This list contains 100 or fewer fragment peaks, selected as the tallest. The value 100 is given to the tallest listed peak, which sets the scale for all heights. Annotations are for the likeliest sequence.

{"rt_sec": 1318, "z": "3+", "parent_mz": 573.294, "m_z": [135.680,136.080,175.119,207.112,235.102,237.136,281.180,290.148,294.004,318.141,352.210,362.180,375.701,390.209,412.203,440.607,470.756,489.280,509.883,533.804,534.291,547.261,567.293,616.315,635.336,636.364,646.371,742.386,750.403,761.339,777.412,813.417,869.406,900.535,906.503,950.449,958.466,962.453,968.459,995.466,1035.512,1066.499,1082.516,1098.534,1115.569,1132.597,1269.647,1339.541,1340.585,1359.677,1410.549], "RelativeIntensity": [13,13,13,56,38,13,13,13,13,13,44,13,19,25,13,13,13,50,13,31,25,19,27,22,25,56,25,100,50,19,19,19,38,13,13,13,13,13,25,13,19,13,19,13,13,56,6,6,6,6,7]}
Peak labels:
- 175.119: y1 +R
- 390.209: y3 +NT
- 489.280: y4 +V
- 750.403: y6 +NF
- 375.701: y6^2
- 1035.512: y9 +EGV
- 1132.597: y10 +P
- 1269.647: y11 +H
- 742.386: y13^2 +TL
- 869.406: b8
- 1082.516: b10 +VN
- 1115.569: y10-17
- 318.141: b3-18
- 207.112: a2
- 567.293: parent-18^3
Putative peptide: AYTLHPEGVNFVNTR, high
Elemental formula: C77H116N22O23
Theoretical neutral mass: 1716.8584 Da
Matched intensity: 44%
From protein: Nebulin (NEB, A0A8C4F3W3)
Neutral mass: 1716.860 Da

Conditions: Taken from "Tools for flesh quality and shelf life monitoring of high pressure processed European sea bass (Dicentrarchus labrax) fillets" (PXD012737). The sample derives from Dicentrarchus labrax. Sample conditions: run type: pooled QC. Enzyme: trypsin. Data were collected on TripleTOF 5600.